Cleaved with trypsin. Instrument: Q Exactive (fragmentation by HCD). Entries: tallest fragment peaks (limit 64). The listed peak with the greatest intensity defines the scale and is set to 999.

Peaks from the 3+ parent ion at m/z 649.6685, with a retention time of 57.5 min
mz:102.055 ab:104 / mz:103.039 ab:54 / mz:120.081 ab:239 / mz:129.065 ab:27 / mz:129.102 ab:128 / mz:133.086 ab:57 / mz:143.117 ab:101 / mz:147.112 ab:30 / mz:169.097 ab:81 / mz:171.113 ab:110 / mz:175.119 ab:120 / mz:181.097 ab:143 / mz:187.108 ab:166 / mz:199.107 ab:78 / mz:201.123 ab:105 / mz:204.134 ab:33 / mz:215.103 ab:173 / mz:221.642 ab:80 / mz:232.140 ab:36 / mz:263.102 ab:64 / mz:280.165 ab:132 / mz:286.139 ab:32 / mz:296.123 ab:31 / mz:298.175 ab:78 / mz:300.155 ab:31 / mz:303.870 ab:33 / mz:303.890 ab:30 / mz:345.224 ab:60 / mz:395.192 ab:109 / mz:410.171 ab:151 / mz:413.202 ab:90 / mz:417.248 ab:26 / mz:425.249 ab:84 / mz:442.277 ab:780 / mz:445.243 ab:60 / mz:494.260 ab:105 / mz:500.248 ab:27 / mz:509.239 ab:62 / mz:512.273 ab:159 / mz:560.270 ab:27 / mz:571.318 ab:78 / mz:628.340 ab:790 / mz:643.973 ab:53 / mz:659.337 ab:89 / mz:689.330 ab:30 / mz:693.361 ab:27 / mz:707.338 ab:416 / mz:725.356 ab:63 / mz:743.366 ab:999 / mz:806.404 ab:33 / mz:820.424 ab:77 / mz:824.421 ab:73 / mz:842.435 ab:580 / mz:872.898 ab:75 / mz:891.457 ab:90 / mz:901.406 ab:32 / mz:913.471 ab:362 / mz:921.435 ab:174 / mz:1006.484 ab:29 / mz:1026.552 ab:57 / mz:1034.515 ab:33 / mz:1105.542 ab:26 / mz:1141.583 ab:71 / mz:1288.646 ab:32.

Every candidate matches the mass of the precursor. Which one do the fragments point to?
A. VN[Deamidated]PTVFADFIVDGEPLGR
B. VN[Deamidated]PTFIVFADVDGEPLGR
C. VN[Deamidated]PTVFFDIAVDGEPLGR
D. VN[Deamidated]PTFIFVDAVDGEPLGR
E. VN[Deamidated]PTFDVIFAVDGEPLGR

C fits best. Matched b and y ion counts: 15 for A, 13 for B, 21 for C, 16 for D and 15 for E.

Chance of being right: 0.98
Assignments: {"743.366": "y7", "628.340": "y6", "442.277": "y4", "842.435": "y8", "707.338": "int. PTVFFD", "913.471": "y9", "120.081": "imm F", "921.435": "b8", "215.103": "b2", "187.108": "a2", "512.273": "b5", "410.171": "int. FFD", "181.097": "int. PT-H2O", "280.165": "int. PTV-H2O", "175.119": "y1", "171.113": "int. AV", "395.192": "b4-H2O", "494.260": "b5-H2O", "201.123": "int. TV", "102.055": "imm E", "143.117": "int. AV-CO", "413.202": "b4", "659.337": "b6", "425.249": "y4-NH3", "221.642": "y4²⁺", "571.318": "y5", "298.175": "int. PTV", "199.107": "int. PT", "824.421": "y8-H2O", "1141.583": "y11", "263.102": "int. FD", "725.356": "y7-H2O", "509.239": "int. VFFD", "345.224": "y3", "445.243": "int. PTVF", "1026.552": "y10", "232.140": "y2", "1034.515": "b9", "806.404": "b7", "286.139": "int. AVD", "1288.646": "y12", "300.155": "int. DIA", "1105.542": "b10"}